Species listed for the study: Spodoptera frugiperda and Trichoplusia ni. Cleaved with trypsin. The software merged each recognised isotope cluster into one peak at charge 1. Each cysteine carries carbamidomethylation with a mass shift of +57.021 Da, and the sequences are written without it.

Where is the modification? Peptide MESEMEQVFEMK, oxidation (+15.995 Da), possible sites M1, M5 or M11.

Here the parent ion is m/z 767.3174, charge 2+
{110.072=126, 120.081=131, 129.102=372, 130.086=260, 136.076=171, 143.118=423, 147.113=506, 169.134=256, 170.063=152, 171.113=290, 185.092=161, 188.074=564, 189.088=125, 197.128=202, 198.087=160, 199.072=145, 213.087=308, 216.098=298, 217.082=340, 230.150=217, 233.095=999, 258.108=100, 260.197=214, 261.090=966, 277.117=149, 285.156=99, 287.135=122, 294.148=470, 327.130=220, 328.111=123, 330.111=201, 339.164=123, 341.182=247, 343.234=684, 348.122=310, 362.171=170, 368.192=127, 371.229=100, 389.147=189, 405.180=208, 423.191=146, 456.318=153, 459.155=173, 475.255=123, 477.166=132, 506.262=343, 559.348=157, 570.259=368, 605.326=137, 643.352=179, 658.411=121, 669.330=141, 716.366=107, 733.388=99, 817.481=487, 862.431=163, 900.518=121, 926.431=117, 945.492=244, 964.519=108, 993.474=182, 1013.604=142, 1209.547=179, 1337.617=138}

The observation of y2+ at 294.148, y3+ at 423.191 and y4+ at 570.259 is consistent with M11 and inconsistent with M5. M11 accounts for b2+ at 261.090, y2+ at 294.148 and y4+ at 570.259, which M1 cannot do. The position is M11, as in MESEMEQVFEM(ox)K.

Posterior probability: 0.99
Ions assigned: {"imm(F)": 120.081, "y1-H2O+": 129.102, "y1-NH3+": 130.086, "y1+": 147.113, "y2-CH4SO+": 230.150, "a2+": 233.095, "b2+": 261.090, "y2+": 294.148, "b3-H2O+": 330.111, "b3+": 348.122, "int(MEQ)": 389.147, "y3-H2O+": 405.180, "y3+": 423.191, "b4-H2O+": 459.155, "b4+": 477.166, "y4-CH4SO+": 506.262, "y4+": 570.259, "y5-CH4SO+": 605.326, "y5+": 669.330, "y6-CH4SO+": 733.388, "y7-CH4SO+": 862.431, "y7+": 926.431, "y8-CH4SO+": 993.474, "y10-CH4SO+": 1209.547}